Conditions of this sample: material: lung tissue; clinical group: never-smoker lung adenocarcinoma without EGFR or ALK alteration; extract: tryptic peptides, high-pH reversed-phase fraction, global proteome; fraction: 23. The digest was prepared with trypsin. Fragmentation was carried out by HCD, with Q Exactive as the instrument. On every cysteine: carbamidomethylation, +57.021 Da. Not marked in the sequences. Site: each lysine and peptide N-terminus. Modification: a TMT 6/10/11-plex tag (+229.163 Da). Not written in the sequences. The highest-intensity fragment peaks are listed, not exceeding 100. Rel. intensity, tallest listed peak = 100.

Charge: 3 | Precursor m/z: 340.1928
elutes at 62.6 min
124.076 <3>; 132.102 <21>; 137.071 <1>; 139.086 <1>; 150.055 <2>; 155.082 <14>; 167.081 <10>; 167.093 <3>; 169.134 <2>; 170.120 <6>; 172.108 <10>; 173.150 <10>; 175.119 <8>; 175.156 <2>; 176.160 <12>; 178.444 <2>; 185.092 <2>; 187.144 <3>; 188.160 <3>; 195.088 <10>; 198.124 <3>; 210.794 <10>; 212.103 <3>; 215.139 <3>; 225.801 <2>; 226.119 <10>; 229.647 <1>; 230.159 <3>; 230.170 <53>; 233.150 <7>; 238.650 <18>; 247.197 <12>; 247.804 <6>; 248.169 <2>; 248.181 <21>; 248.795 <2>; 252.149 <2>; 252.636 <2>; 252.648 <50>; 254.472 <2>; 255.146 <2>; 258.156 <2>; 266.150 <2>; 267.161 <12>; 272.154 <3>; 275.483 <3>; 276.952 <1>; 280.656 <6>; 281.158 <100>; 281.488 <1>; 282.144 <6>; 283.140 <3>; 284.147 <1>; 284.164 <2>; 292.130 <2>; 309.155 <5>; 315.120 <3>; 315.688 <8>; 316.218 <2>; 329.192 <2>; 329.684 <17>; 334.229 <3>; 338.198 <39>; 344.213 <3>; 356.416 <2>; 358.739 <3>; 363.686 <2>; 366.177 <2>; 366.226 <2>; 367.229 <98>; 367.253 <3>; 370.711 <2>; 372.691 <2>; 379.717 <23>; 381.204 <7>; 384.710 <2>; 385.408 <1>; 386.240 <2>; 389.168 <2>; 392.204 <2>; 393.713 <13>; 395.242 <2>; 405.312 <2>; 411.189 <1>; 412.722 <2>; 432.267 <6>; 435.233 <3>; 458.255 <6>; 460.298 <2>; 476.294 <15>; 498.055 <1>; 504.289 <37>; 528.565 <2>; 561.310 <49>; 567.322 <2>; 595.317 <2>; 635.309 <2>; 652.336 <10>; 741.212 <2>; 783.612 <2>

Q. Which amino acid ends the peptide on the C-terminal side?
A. It is leucine or isoleucine (L/I).

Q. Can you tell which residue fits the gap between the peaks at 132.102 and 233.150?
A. Taking the difference yields 101.048, in agreement with threonine (T), residue mass 101.048.

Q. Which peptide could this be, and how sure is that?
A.
1. HHGPQTL [95%]

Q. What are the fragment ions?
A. 132.102 is y1, 155.082 is int. GP, 167.093 is int. HG-CO, 195.088 is int. HG, 198.124 is int. PQ-CO, 215.139 is y2-H2O, 226.119 is int. PQ, 230.170 is whole tag, 233.150 is y2, 252.648 is b2^2+, 272.154 is b3-H2O^2+, 281.158 is b3^2+, 283.140 is int. GPQ, 329.684 is b4^2+, 367.229 is b1, 384.710 is b5-H2O^2+, 393.713 is b5^2+, 435.233 is b6-H2O^2+, 476.294 is a2, 504.289 is b2, 561.310 is b3, 635.309 is y6-NH3, 652.336 is y6